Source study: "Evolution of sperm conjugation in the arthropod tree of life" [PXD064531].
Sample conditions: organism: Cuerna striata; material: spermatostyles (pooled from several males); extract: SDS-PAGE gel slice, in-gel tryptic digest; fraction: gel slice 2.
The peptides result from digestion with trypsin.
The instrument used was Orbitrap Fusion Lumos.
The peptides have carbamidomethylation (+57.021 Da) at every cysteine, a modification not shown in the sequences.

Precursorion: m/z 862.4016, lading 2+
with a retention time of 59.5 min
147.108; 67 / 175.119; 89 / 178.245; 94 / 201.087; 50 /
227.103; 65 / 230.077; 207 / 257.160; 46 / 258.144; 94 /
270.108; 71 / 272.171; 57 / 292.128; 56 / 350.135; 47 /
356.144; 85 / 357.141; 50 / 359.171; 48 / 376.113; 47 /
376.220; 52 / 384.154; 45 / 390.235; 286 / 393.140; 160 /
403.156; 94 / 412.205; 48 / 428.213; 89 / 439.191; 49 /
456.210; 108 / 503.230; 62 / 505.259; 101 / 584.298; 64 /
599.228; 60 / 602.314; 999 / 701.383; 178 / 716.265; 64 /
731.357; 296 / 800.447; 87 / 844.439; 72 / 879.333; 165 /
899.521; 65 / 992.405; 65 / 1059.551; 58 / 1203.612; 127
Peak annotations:
mz,ion
390.24,y4
505.26,y5
602.31,y6
701.38,y7
800.45,y8
899.52,y9
1059.55,y10
1203.61,y12
230.08,b2
393.14,b3
584.30,y6-18
376.11,b3-17
292.13,internal YQ
357.14,internal PDSG
456.21,internal PDSGV
Candidate peptides:
1. NDYQGSCVVVPDSGVK: 0.99
Molecular formula: C72H114N20O27S; Precursor error: +0.2 ppm; Order not shown by the fragments: N1-D2, G5-S6, S13-K16